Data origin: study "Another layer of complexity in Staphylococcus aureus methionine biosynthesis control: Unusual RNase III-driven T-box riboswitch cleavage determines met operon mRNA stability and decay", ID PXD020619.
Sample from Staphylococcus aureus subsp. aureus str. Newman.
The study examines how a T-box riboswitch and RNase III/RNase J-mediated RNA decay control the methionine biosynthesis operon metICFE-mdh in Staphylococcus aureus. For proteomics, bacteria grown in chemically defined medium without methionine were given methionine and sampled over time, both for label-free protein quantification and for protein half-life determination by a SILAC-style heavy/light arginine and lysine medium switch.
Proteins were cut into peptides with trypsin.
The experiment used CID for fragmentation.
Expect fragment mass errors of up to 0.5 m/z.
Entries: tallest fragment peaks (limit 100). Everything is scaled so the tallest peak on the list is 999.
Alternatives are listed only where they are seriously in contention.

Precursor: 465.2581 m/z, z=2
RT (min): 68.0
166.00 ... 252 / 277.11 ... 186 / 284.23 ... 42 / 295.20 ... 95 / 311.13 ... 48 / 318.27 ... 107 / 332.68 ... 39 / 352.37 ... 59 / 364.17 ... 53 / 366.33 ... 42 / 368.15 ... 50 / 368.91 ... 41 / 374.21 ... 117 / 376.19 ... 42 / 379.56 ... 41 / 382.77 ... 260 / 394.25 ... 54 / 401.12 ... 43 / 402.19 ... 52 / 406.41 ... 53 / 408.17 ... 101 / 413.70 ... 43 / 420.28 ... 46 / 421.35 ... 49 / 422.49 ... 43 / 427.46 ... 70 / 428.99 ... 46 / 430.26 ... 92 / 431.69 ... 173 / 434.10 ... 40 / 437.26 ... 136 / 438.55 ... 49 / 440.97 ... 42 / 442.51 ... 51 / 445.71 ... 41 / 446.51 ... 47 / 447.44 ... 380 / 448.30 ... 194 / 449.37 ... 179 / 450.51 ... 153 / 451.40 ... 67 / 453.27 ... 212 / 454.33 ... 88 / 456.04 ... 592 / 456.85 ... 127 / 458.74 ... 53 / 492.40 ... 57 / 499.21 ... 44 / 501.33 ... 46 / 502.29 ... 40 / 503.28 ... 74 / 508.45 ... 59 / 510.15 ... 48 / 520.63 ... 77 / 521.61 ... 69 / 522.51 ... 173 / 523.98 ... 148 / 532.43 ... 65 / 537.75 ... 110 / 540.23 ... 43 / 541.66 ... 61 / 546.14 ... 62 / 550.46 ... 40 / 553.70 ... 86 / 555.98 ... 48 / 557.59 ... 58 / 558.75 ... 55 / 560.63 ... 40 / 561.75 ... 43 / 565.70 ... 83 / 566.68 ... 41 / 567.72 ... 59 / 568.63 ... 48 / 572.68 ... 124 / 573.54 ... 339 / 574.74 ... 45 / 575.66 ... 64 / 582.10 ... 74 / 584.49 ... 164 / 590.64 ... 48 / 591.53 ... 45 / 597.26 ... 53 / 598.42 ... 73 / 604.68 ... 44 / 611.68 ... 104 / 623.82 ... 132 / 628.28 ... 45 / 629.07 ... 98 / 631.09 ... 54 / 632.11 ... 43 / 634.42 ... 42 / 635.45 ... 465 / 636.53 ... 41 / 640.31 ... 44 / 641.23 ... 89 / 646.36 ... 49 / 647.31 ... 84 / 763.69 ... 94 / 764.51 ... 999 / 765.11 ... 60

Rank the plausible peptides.
R[Label:13C(6)15N(4)]QLNIEF
Conf.: fairly confident, 90%

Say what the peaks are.
166.00 is y1, 635.45 is y5, 763.69 is y6, 764.51 is b6, 277.11 is b2-H2O or y2-H2O, 295.20 is y2 or b2, 408.17 is y3 or b3, 522.51 is b4 or y4, 456.04 is precursor-H2O^2, 636.53 is y5+i

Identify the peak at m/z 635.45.
The ion at m/z 635.45 is y5, corresponding to the last 5 residues (LNIEF), charge 1+.

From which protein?
Chorismate synthase (aroC, A6QH17), residues 382 to 388.